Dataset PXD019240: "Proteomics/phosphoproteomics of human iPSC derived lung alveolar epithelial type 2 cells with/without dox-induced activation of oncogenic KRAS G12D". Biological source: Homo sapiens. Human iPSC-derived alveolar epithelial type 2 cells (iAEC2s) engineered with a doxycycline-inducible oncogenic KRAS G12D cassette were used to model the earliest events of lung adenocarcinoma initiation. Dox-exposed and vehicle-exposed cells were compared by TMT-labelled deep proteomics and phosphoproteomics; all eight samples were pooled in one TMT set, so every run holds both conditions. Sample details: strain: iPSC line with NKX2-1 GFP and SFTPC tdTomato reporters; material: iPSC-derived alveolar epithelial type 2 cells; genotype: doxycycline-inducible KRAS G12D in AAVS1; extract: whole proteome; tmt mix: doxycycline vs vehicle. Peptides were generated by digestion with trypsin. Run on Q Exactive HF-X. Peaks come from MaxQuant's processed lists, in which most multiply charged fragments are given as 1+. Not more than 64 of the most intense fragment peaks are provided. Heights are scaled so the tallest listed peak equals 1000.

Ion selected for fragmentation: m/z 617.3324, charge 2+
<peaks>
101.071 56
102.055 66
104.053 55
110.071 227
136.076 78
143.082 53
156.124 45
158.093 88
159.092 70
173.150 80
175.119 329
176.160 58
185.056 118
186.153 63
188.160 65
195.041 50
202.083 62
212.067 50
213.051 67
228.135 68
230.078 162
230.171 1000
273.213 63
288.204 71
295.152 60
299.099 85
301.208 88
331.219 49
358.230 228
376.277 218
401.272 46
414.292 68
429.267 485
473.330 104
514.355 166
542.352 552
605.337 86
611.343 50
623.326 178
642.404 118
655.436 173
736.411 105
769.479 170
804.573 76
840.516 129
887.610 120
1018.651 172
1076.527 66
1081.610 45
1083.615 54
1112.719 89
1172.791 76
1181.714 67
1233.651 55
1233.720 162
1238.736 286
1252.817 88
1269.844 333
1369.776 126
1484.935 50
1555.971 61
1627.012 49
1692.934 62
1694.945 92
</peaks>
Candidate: [TMT6plex]-TYEIWHR
How sure: 85%
Other possibilities: none of these 15%
PTMs: a TMT 6/10/11-plex tag on the N-terminus; Molecular formula: C55[13C]4H85N14[15N]O14; Monoisotopic mass: 1232.6505 Da; Error: -0.2 ppm; Matched intensity: 28%; Bond coverage: 4 of 6; Species: Homo sapiens; Precursor neutral mass: 1232.650 Da
Identified fragments: imm. E (102.055), imm. H (110.071), imm. Y (136.076), y1-NH3 (158.093), imm. W (159.092), y1 (175.119), tag ion (230.171), y2-NH3 (295.152), b1 (331.219), y4 (611.343), b3 (623.326), b4 (736.411)